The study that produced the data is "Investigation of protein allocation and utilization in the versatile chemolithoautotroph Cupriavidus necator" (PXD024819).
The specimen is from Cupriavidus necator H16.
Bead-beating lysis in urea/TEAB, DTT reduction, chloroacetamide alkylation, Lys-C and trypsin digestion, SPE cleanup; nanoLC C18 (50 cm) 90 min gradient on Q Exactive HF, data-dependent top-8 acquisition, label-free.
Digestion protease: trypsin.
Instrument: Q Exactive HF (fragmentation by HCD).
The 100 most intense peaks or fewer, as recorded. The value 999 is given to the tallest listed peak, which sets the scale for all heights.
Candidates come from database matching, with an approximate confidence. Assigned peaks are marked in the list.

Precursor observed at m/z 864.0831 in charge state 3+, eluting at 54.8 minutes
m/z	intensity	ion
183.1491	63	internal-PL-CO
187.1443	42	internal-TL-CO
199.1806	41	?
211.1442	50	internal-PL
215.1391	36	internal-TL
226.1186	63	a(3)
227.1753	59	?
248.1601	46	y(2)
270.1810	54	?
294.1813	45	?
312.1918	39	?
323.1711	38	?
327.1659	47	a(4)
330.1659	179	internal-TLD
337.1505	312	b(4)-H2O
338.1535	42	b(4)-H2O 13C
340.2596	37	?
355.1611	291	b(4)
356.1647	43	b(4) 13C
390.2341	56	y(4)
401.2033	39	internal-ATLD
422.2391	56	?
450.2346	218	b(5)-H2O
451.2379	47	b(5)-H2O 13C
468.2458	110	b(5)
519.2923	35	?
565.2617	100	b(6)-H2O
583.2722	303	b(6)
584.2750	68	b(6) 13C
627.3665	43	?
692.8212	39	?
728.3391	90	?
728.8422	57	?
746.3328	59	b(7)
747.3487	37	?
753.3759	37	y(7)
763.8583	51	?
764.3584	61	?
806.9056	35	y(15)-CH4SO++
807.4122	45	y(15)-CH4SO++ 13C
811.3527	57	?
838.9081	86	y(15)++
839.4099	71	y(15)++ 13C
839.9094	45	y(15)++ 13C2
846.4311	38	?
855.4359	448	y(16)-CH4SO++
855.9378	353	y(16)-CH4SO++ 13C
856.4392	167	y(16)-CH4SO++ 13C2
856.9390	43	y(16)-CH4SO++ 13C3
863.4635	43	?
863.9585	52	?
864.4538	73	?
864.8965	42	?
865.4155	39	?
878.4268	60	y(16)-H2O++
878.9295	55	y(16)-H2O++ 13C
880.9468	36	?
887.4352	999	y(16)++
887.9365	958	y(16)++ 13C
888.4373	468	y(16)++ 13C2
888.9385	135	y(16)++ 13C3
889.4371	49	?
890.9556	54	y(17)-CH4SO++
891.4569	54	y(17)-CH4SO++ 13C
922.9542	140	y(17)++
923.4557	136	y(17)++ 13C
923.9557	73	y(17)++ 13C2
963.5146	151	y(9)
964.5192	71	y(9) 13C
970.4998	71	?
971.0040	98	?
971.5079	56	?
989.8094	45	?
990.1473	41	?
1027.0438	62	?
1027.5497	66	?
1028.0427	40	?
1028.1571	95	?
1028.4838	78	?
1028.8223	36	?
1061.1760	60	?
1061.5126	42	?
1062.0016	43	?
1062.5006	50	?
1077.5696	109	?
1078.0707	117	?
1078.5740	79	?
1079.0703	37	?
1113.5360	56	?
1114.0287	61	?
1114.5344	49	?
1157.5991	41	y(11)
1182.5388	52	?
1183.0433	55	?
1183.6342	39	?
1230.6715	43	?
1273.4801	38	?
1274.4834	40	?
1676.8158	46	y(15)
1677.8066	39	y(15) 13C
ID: (-17.03)-QAATLDYAPPFQM(+15.99)GHPLSFEAATK [confident]
Modified residues: cyclisation to pyroglutamate on the N-terminus and oxidation on M13
Mass error: +2.5 ppm
Explained intensity: 71%
Bonds covered: 11 of 23
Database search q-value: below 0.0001
Protein match: Aspartate aminotransferase family protein (aptA, Q0KEZ8)
Position in protein: 73-96
Species: Cupriavidus necator
Observed mass: 2589.227 Da